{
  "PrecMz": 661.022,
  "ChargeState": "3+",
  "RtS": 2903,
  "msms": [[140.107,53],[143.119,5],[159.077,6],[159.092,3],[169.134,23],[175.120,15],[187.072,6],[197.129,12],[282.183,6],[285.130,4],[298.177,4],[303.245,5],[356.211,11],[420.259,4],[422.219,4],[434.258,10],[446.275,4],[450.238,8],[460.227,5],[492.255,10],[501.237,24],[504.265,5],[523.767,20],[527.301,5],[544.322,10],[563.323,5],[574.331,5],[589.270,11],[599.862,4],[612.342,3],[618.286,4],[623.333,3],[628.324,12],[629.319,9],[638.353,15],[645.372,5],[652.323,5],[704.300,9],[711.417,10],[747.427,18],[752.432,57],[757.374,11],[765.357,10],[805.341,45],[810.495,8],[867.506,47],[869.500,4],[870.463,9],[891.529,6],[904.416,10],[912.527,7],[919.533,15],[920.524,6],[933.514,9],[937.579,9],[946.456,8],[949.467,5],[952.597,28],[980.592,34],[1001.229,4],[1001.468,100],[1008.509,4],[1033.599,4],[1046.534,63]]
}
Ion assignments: 1001.468 [y9], 867.506 [b7], 805.341 [y7], 980.592 [b8], 952.597 [a8], 501.237 [y9++], 175.120 [y1], 589.270 [y5], 356.211 [b5++], 434.258 [b7++], 904.416 [y8], 711.417 [b5], 704.300 [y6], 810.495 [b6], 527.301 [b4], 460.227 [y4], 298.177 [internal-PVT]
Rank 1: QRELK(+56.03)VGIPVTDENGNR (prob. 90%)
Intensity explained: 43%; Protein match: Sideroflexin-1 (SFXN1, Q9H9B4); Species: Homo sapiens; Neutral mass: 1980.044 Da

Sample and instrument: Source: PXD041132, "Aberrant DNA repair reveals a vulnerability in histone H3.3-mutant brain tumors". The analysed material came from Homo sapiens. Sample details: strain: U2OS; material: cells (histone gel bands from total extract). Digestion of the proteins employed trypsin. Which instrument and fragmentation? Q Exactive HF and HCD.